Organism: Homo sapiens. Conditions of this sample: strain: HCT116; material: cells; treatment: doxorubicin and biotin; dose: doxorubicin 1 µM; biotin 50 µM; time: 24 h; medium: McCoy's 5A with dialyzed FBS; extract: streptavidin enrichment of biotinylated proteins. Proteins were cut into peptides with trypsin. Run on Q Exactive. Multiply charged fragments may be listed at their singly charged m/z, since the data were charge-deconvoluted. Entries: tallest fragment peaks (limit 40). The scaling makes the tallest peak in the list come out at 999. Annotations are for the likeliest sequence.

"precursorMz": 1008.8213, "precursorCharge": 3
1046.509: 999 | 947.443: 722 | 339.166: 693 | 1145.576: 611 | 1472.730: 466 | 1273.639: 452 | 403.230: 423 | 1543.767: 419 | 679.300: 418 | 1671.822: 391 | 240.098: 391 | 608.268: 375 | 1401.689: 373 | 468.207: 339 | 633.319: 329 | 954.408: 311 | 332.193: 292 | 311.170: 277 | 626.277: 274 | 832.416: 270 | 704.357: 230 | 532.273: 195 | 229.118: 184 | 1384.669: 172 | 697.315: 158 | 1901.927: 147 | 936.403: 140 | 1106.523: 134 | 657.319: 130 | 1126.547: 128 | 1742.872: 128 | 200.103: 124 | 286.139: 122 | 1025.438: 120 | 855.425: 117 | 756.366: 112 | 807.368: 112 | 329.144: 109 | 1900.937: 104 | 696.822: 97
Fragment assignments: int(AQ) at 200.103, int(VE) at 229.118, b2 at 240.098, int(VEG) at 286.139, a3 at 311.170, int(AQE) at 329.144, y3 at 332.193, b3 at 339.166, y4 at 403.230, b4 at 468.207, y5 at 532.273, b6-H2O at 608.268, b6 at 626.277, y6 at 633.319, b7-H2O at 679.300, b7 at 697.315, y7 at 704.357, b8-H2O at 807.368, y8 at 832.416, b9-H2O at 936.403, y9 at 947.443, b9 at 954.408, y10 at 1046.509, y11 at 1145.576, y12 at 1273.639, y13-NH3 at 1384.669, y13 at 1401.689, y14 at 1472.730, y15 at 1543.767, y17 at 1671.822, y18 at 1742.872, y20 at 1900.937, y20 13C at 1901.927
Putative IDs:
* [-17.0265]-QQVEGTAQEAVSAAGAAAQQVVDQATEAGQK (confidence 0.99)
Precursor mass error: -0.4 ppm
Bond coverage: 22 of 30
Protein match: Adipogenesis regulatory factor (ADIRF, Q15847)
Measured neutral mass: 3023.442 Da
Residues the ladder does not order: Q1-Q2, G5-T6, Q8-E9, A10-V11, S12-A13, G15-A16, G29-K31